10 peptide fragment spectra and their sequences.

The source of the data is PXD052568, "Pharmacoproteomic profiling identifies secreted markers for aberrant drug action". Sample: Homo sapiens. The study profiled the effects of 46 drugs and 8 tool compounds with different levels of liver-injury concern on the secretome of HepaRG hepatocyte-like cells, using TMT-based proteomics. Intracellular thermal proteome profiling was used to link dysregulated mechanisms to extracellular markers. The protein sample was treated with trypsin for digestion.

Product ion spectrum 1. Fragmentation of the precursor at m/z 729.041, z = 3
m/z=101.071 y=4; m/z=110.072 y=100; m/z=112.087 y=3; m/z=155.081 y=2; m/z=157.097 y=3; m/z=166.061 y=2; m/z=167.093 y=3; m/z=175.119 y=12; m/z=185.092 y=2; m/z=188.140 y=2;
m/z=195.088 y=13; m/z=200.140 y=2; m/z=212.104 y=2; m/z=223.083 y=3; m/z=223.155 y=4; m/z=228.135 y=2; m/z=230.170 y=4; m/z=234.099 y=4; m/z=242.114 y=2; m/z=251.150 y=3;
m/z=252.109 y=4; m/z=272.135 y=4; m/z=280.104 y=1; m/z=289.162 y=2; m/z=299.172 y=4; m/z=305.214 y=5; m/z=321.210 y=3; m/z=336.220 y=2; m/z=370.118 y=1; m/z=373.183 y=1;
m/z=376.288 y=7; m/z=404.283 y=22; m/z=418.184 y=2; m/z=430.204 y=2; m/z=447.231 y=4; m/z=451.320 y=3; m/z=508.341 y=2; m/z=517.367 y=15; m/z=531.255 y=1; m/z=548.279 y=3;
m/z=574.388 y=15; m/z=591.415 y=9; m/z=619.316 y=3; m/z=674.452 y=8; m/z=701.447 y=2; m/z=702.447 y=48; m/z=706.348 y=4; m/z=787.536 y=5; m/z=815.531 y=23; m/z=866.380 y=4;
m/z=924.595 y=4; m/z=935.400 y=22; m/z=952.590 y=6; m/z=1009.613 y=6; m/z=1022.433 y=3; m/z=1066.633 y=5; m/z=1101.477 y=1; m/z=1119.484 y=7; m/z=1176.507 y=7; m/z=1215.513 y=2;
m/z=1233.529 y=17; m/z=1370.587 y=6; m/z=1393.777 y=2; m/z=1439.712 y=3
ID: (+304.21)-VLGQLHGGPSS(-18.01)C(+57.02)SATGTNR
Estimated confidence: 0.85
Share of listed intensity explained: 90%; Protein's organism: Achromobacter lyticus; Neutral mass: 2184.101 Da
Peaks accounted for: immonium Q 101.07, immonium H 110.07, immonium R-17 112.09, GP internal 155.08, PS-28 internal 157.10, HG-28 internal 167.09, y1 175.12, PS internal 185.09, HG internal 195.09, GGP internal 212.10, LH-28 internal 223.16, GPS internal 242.11, LH internal 251.15, HGG internal 252.11, y2-17 272.14, y2 289.16, LGQ internal 299.17, intact tag 305.21, y3-17 373.18, a1 376.29, b1 404.28, y4-17 430.20, y4 447.23, b2 517.37, y5-17 531.26, y5 548.28, b3 574.39, y6 619.32, a4 674.45, b4 702.45, y7 706.35, a5 787.54, b5 815.53, y8 866.38, a6 924.60, y9 935.40, b6 952.59, b7 1009.61, y10 1022.43, b8 1066.63, y11-18 1101.48, y11 1119.48, y12 1176.51, y13-18 1215.51, y13 1233.53, y14 1370.59

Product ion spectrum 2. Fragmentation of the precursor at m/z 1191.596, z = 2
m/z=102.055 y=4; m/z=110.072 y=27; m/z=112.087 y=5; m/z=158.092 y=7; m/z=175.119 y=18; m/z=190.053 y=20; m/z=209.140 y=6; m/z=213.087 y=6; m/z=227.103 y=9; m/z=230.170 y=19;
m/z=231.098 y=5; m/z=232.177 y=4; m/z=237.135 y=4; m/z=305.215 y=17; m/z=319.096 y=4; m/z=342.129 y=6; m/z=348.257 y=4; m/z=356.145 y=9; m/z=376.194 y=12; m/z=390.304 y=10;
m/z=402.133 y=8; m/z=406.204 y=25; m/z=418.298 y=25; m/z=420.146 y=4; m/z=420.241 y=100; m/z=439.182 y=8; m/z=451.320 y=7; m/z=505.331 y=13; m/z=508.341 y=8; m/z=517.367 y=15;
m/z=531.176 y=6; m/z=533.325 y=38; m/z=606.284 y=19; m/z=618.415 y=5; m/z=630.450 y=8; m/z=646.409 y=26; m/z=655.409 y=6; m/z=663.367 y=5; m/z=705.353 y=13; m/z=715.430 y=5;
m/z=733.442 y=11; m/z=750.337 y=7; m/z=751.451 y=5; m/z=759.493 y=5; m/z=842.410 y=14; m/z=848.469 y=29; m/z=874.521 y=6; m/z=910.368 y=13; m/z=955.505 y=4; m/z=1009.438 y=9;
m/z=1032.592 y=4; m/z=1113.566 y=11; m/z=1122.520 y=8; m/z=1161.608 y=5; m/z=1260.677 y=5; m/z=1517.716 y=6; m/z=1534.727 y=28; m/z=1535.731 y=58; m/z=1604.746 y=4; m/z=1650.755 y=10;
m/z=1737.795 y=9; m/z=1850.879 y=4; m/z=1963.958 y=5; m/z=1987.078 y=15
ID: (+304.21)-DILSN(+0.98)GQQVLVC(+57.02)SQEGSSR
Estimated confidence: 0.99
Share of listed intensity explained: 46%; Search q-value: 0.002; Protein's organism: Homo sapiens; Neutral mass: 2381.177 Da
Peaks accounted for: immonium E 102.06, immonium R-17 112.09, y1-17 158.09, y1 175.12, intact tag 305.22, y4 406.20, b1 420.24, a2 505.33, b2 533.33, a3 618.42, b3 646.41, b4-18 715.43, b4 733.44, y7 750.34, b5 848.47, y8 910.37, y9 1009.44, y10 1122.52, b8 1161.61, b9 1260.68, y14 1534.73

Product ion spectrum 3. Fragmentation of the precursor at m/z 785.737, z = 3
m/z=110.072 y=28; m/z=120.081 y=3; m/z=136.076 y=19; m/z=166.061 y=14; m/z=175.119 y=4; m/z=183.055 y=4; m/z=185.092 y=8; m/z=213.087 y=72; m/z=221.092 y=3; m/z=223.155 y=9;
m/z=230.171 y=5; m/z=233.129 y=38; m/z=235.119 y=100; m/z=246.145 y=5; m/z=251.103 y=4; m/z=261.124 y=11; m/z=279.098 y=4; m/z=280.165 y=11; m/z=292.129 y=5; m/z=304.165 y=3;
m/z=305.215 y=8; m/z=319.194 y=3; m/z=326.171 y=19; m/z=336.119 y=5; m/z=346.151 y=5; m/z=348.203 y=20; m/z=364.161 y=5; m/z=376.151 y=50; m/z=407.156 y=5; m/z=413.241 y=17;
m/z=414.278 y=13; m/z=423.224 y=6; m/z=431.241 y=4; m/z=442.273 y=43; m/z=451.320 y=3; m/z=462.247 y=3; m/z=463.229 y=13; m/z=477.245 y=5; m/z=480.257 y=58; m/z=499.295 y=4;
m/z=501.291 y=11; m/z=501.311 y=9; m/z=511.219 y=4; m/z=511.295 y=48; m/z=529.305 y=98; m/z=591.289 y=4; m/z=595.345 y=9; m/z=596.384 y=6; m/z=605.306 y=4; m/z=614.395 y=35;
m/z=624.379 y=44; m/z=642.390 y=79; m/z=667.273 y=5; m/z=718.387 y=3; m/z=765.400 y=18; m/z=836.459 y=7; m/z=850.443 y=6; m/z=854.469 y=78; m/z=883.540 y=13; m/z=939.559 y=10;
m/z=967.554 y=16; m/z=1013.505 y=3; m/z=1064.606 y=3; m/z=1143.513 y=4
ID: (+304.21)-HSLPDLPYDYGALEPHIN
Estimated confidence: 0.99
Share of listed intensity explained: 86%; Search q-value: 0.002; Protein's organism: Homo sapiens; Neutral mass: 2354.189 Da; Cleavage: one end was not made by the enzyme
Peaks accounted for: immonium H 110.07, immonium Y 136.08, PD-28 internal 185.09, PD internal 213.09, YG internal 221.09, PY-28 internal 233.13, PH internal 235.12, y2 246.15, YD-28 internal 251.10, PY internal 261.12, YD internal 279.10, YGA internal 292.13, intact tag 305.22, LPD internal 326.17, DYG internal 336.12, EPH-18 internal 346.15, PHI internal 348.20, EPH internal 364.16, PYD internal 376.15, DYGA internal 407.16, a1 414.28, PDLP internal 423.22, b1 442.27, y4-18 462.25, y4-17 463.23, LEPH internal 477.25, y4 480.26, a2 501.31, b2-18 511.30, b2 529.31, y5-18 591.29, a3 614.40, b3-18 624.38, b3 642.39, PYDYGA internal 667.27, b5-18 836.46, y8 850.44, b5 854.47, a6 939.56, b6 967.55, y9 1013.51, b7 1064.61

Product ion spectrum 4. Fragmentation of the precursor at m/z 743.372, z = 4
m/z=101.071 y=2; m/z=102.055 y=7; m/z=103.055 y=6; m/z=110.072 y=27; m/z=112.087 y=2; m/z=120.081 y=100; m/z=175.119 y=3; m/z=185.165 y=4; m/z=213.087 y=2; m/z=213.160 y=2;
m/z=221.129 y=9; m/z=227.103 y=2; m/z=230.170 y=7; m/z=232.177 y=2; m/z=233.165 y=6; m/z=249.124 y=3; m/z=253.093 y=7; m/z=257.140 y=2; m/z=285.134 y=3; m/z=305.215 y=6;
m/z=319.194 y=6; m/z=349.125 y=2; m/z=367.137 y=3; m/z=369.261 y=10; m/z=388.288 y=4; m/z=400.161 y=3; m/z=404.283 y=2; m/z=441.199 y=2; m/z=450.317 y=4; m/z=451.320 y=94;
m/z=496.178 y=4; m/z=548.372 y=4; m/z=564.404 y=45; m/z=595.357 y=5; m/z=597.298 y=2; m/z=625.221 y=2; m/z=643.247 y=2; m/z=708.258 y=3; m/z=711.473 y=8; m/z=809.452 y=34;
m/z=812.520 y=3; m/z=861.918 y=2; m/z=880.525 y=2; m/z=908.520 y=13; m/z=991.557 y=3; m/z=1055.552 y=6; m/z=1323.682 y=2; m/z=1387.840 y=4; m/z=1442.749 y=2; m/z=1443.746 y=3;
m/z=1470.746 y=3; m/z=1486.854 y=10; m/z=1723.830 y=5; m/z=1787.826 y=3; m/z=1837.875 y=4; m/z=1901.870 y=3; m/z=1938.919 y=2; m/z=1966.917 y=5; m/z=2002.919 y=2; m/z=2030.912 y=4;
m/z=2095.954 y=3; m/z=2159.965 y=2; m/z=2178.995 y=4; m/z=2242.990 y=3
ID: LVRPEVDVM(+15.99)C(+57.02)TAFHDNEETFLK(+304.21)
Estimated confidence: 0.90
Share of listed intensity explained: 78%; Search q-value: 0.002; Protein's organism: Homo sapiens; Neutral mass: 2969.459 Da
Peaks accounted for: immonium E 102.06, immonium H 110.07, immonium R-17 112.09, immonium F 120.08, a2 185.17, b2 213.16, TF-28 internal 221.13, PE internal 227.10, TF internal 249.12, HD internal 253.09, FH-28 internal 257.14, FH internal 285.13, intact tag 305.22, HDN internal 367.14, b3 369.26, FHD internal 400.16, PEVD internal 441.20, y1 451.32, HDNE internal 496.18, y2 564.40, b5 595.36, y3 711.47, b7 809.45, y4 812.52, a8 880.53, b8 908.52, b9-64 991.56, b9 1055.55, b13-64 1470.75, b19-17 2242.99

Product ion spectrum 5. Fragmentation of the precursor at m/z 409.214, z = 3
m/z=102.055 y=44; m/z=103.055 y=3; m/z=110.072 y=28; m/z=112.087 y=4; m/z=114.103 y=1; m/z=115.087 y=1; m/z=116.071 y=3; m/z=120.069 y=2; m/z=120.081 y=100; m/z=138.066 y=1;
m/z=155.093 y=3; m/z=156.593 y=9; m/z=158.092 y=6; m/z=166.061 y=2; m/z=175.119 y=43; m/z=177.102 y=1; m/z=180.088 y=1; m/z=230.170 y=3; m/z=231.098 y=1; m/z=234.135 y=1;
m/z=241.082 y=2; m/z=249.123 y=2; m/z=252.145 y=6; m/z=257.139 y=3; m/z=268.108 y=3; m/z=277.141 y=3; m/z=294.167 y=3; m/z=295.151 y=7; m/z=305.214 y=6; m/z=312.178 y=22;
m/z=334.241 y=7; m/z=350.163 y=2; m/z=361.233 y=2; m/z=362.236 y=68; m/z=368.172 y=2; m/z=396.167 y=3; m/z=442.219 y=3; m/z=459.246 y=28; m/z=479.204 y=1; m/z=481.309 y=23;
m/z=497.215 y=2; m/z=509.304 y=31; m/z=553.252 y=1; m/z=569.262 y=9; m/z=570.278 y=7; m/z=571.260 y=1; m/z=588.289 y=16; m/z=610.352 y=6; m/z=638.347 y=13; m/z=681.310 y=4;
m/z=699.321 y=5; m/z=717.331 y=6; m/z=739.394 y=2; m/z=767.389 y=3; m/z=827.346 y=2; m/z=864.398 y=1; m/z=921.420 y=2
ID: (+304.21)-GFEEFHR
Estimated confidence: 0.99
Share of listed intensity explained: 88%; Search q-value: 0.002; Protein's organism: Homo sapiens; Neutral mass: 1224.620 Da; Cleavage: one end was not made by the enzyme
Peaks accounted for: immonium E 102.06, immonium H 110.07, immonium R-17 112.09, immonium F 120.08, y2(2+) 156.59, y1-17 158.09, y1 175.12, y2-18 294.17, y2-17 295.15, intact tag 305.21, y2 312.18, a1 334.24, y5-18(2+) 350.16, b1 362.24, y3-17 442.22, y3 459.25, a2 481.31, b2 509.30, y4-18 570.28, y4-17 571.26, y4 588.29, a3 610.35, b3 638.35, y5-18 699.32, y5 717.33, a4 739.39, b4 767.39, y6 864.40

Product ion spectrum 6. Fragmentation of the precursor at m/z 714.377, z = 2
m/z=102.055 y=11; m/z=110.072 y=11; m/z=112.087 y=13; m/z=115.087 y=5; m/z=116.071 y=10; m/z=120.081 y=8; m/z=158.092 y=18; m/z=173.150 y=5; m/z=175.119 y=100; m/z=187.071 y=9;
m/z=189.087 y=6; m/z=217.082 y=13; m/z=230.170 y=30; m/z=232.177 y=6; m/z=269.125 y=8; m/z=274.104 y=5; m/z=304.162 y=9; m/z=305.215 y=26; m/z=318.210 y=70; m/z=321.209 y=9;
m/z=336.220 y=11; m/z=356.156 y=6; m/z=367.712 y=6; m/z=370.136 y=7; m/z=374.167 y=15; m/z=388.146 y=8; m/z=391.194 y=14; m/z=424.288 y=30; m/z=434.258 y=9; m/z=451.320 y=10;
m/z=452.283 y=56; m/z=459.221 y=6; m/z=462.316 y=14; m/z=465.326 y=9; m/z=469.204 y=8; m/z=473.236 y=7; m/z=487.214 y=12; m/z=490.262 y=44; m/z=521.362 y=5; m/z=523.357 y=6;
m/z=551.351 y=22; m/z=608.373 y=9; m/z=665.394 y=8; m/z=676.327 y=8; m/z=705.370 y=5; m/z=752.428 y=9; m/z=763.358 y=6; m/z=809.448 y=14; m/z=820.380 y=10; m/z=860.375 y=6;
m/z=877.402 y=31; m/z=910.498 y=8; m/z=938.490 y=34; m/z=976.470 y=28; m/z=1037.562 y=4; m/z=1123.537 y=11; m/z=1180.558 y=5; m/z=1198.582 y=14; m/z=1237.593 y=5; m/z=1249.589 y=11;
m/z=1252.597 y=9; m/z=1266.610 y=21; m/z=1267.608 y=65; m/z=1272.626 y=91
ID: (+304.21)-FVGGSGQ(+0.98)VSER
Estimated confidence: 0.99
Share of listed intensity explained: 54%; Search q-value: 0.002; Neutral mass: 1426.739 Da
Peaks accounted for: immonium E 102.06, immonium R-17 112.09, immonium F 120.08, y1-17 158.09, y1 175.12, GQ(+0.98) internal 187.07, SE-28 internal 189.09, SE internal 217.08, SGQ(+0.98) internal 274.10, y2 304.16, intact tag 305.22, y3-17 374.17, y3 391.19, a1 424.29, b1 452.28, y4-17 473.24, y4 490.26, a2 523.36, b2 551.35, b3 608.37, b4 665.39, y6 676.33, p-18(2+) 705.37, b5 752.43, y7 763.36, b6 809.45, y8 820.38, y9-17 860.38, y9 877.40, a7 910.50, b7 938.49, y10 976.47, b8 1037.56

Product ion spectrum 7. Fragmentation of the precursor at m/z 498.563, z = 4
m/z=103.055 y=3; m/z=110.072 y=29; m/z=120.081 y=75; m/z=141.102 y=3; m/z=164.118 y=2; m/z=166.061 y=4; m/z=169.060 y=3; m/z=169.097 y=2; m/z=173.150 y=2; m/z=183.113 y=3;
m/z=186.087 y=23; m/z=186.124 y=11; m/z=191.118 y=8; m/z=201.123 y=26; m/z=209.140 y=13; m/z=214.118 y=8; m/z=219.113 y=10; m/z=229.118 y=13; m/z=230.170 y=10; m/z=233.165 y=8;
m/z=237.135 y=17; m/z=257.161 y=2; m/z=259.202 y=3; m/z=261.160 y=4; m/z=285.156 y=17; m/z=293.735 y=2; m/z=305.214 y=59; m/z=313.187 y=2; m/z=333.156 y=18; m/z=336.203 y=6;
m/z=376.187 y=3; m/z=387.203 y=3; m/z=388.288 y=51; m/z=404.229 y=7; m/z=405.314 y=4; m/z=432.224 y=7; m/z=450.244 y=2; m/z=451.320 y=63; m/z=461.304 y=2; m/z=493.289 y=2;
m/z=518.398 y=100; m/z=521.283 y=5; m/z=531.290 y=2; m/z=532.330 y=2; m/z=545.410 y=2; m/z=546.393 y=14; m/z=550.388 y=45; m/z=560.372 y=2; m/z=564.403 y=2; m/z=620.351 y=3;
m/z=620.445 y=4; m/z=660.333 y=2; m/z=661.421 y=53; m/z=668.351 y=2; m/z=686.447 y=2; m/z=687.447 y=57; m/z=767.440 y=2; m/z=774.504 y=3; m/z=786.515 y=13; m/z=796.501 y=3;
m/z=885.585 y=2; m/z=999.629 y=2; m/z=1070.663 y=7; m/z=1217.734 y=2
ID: K(+304.21)LDLFANVVHVK(+304.21)
Estimated confidence: 0.85
Also possible: (+304.21)-KLDLFANVVHVK(+304.21) - 0.15
The doubt is over which residue is modified.
Share of listed intensity explained: 84%; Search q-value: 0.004; Protein's organism: Homo sapiens; Neutral mass: 1990.223 Da
Peaks accounted for (best match): immonium H 110.07, immonium F 120.08, AN internal 186.09, NV-28 internal 186.12, FA-28 internal 191.12, LD-28 internal 201.12, VH-28 internal 209.14, NV internal 214.12, FA internal 219.11, LD internal 229.12, LF-28 internal 233.17, VH internal 237.14, LF internal 261.16, ANV internal 285.16, intact tag 305.21, NVV internal 313.19, FAN internal 333.16, VVH internal 336.20, DLF internal 376.19, a1 405.31, FANV internal 432.22, NVVH internal 450.24, y1 451.32, a2 518.40, b2 546.39, y2 550.39, b3 661.42, y3 687.45, b4 774.50, y4 786.52, y5 885.59, y6 999.63, y7 1070.66, y8 1217.73

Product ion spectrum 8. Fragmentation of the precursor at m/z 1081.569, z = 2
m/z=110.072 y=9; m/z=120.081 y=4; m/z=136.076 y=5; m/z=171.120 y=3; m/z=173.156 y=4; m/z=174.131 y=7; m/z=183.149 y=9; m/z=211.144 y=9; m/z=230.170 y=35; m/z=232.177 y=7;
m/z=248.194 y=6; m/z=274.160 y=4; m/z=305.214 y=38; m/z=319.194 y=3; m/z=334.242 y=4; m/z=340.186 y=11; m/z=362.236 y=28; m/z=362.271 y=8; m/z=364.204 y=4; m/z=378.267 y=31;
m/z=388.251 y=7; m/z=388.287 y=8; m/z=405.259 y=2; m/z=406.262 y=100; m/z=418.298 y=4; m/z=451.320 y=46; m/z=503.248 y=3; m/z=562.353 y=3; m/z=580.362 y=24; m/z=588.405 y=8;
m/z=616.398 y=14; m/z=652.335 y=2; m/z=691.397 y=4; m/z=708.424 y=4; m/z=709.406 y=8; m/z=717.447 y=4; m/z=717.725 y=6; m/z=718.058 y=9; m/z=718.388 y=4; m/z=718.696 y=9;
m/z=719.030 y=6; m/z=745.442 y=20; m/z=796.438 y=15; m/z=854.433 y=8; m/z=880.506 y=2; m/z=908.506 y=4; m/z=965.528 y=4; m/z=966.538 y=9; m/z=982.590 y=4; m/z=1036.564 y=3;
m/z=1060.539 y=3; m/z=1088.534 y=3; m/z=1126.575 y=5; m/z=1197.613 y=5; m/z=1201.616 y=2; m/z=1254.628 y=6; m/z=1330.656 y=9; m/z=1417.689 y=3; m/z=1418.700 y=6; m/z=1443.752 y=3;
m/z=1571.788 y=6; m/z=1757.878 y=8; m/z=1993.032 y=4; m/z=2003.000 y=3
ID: (+304.21)-TPLEYGAC(+57.02)GLSEEK(+304.21)
Estimated confidence: 0.99
Share of listed intensity explained: 61%; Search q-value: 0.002; Protein's organism: Homo sapiens; Neutral mass: 2161.123 Da; Cleavage: one end was not made by the enzyme
Peaks accounted for: immonium Y 136.08, PL-28 internal 183.15, PL internal 211.14, intact tag 305.21, PLE internal 340.19, a1 378.27, b1 406.26, y1 451.32, PLEY internal 503.25, y2-18 562.35, y2 580.36, a3 588.41, b3 616.40, y3-18 691.40, y3 709.41, a4 717.45, b4 745.44, y4 796.44, a5 880.51, b5 908.51, b6 965.53, y6 966.54, b7 1036.56, y7 1126.58, y8 1197.61, y9 1254.63, y10 1417.69

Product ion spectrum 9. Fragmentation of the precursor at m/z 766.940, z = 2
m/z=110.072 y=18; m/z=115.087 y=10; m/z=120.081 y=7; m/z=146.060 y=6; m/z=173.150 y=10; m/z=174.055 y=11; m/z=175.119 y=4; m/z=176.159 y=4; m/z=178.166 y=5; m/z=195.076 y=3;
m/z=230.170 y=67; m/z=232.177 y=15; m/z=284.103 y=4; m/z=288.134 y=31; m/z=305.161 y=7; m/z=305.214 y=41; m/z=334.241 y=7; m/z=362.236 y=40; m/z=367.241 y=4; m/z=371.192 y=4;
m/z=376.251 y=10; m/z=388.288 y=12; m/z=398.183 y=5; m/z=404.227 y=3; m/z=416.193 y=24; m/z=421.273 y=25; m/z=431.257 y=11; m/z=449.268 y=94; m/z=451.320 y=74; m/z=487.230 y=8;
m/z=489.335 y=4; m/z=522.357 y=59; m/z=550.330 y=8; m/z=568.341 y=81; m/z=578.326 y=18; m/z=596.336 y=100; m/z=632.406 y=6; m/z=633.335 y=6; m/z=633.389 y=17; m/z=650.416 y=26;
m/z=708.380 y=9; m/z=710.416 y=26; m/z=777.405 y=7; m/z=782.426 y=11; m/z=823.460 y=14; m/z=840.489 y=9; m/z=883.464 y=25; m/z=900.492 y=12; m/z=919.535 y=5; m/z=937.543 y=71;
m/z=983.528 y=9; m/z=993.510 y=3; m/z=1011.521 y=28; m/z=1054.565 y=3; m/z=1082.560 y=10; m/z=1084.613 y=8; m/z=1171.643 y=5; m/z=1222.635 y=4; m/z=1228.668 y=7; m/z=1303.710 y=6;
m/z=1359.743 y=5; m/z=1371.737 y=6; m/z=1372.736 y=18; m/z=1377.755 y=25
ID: (+304.21)-GSFPW(+3.99)QAK(+304.21)
Estimated confidence: 0.90
Share of listed intensity explained: 70%; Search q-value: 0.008; Neutral mass: 1531.865 Da
Peaks accounted for: immonium F 120.08, PW(+3.99) internal 288.13, intact tag 305.21, a1 334.24, b1 362.24, PW(+3.99)Q internal 416.19, a2 421.27, b2-18 431.26, b2 449.27, y1 451.32, PW(+3.99)QA internal 487.23, y2 522.36, a3 568.34, b3-18 578.33, b3 596.34, y3-18 632.41, y3-17 633.39, y3 650.42, y4-17 823.46, y4 840.49, b5 883.46, y5 937.54, a6 983.53, b6-18 993.51, b6 1011.52, a7 1054.57, b7 1082.56, y6 1084.61, y7 1171.64

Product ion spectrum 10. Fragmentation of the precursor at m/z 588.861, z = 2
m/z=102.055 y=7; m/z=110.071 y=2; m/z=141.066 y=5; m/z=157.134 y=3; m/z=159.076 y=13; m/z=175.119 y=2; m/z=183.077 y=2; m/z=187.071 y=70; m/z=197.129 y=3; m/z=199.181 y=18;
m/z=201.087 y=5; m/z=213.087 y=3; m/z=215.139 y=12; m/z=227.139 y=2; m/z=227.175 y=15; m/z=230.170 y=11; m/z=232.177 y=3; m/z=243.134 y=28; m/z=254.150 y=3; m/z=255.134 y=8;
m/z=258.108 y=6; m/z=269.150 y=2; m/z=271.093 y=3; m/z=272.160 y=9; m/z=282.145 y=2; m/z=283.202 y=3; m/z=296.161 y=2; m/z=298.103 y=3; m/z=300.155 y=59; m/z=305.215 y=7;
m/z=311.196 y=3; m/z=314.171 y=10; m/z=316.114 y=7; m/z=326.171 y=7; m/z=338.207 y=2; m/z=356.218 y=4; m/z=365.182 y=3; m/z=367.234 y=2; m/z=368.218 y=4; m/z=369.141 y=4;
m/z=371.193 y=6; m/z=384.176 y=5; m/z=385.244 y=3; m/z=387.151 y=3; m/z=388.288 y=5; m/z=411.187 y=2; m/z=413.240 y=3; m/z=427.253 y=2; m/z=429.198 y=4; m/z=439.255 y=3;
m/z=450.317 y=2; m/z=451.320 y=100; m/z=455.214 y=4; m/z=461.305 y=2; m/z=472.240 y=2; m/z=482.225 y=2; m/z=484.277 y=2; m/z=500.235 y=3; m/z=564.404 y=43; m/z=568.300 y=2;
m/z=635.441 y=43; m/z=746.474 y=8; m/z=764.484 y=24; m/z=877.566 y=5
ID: GELLEAIK(+304.21)
Estimated confidence: 0.99
Share of listed intensity explained: 78%; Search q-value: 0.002; Protein's organism: Homo sapiens; Neutral mass: 1175.707 Da
Peaks accounted for: immonium E 102.06, a2 159.08, EA-18 internal 183.08, b2 187.07, LL-28 internal 199.18, EA internal 201.09, EL-28 internal 215.14, LL internal 227.18, EL internal 243.13, a3 272.16, b3-18 282.15, LEA-18 internal 296.16, b3 300.16, intact tag 305.22, LEA internal 314.17, ELL-18 internal 338.21, ELL internal 356.22, a4 385.24, b4 413.24, LLEA internal 427.25, y1 451.32, y2 564.40, y3 635.44, y4-18 746.47, y4 764.48, y5 877.57